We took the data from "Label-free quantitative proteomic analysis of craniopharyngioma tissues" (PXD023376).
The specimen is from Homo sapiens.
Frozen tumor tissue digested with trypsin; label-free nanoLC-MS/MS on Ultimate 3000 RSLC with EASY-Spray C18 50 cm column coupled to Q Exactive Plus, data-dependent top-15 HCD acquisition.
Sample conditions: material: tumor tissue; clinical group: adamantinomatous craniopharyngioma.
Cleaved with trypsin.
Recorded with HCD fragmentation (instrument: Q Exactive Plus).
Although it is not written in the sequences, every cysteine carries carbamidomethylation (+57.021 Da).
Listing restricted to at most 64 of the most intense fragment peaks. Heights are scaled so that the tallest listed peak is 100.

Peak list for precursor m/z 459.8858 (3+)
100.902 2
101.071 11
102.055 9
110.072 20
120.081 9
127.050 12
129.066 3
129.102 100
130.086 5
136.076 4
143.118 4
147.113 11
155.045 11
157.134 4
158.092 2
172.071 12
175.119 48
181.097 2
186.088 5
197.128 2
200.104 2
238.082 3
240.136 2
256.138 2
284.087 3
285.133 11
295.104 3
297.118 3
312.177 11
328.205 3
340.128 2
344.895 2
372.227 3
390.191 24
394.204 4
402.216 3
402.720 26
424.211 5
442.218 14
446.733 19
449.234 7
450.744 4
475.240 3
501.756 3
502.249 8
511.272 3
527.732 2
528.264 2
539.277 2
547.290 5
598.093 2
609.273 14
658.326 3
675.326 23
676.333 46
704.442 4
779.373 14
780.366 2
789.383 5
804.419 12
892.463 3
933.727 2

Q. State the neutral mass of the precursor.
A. By the relation M = (m/z − 1.00728) × 3, M is 1376.636 Da.

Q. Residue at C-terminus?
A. Residue: arginine (R).

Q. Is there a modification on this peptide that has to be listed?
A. No modification to report.

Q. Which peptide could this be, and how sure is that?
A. GNEGQLGLCHHR (99%)

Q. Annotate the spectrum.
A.
175.119 y1+
312.177 y2+
449.234 y3+
609.273 y4+
779.373 y6+
390.191 y6++
892.463 y7+
446.733 y7++
539.277 y9++
172.071 b2+
158.092 y1-NH3+
502.249 y8-NH3++
155.045 b2-NH3+
284.087 b3-NH3+
340.128 b4-H2O+
101.071 immonium Q
102.055 immonium E
110.072 immonium H

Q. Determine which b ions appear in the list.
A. b2.